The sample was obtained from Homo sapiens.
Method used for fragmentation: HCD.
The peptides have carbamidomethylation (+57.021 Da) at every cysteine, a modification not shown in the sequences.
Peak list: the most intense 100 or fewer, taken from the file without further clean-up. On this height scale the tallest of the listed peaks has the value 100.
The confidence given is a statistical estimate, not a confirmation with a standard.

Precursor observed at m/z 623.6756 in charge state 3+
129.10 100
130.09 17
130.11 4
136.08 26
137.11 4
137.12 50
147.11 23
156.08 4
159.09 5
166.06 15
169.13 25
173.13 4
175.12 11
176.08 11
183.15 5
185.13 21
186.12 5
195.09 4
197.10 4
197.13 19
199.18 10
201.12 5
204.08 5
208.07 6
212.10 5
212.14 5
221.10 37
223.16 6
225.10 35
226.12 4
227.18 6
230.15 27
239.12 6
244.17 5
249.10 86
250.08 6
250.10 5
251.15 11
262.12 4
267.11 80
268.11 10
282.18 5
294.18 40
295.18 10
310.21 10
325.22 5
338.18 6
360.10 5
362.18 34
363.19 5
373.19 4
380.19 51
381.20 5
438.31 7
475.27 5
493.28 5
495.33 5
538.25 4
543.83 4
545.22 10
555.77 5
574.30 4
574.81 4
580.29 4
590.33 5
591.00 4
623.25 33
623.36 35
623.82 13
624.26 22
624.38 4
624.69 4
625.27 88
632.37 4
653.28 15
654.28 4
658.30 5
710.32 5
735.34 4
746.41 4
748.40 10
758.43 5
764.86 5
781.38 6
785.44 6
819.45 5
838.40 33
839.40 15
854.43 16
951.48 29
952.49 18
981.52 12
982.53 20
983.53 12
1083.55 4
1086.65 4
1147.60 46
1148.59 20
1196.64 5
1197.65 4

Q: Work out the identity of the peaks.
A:
147.11,y1 +K
294.18,y2 +F
538.25,y4 +ED
653.28,y5 +D
781.38,y6 +K
838.40,y7 +G
951.48,y8 +L
1147.60,y10 +PV
574.30,y10²⁺
267.11,b2 +EH
380.19,b3 +L
493.28,b4 +I
129.10,y1-H2O
130.09,y1-NH3
249.10,b2-H2O
362.18,b3-H2O
475.27,b4-H2O
239.12,a2
310.21,int PVL
325.22,int KPV
360.10,int DED
438.31,int KPVL
495.33,int PVLGK
130.11,y1-H2O M+1
250.10,b2-H2O M+1
268.11,b2 M+1
295.18,y2 M+1
363.19,b3-H2O M+1
381.20,b3 M+1
574.81,y10²⁺ M+1
654.28,y5 M+1
839.40,y7 M+1
952.49,y8 M+1

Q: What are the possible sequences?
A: {"EHLITKPVLGKDEDFK": 0.99}

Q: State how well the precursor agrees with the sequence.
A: Calculated m/z: 623.6754; error: +0.3 ppm.

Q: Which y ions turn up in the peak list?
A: y1, y2, y4, y5, y6, y7, y8 and y10.

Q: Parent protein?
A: Bifunctional glutamate/proline--tRNA ligase (EPRS1, P07814), residues 627 to 642.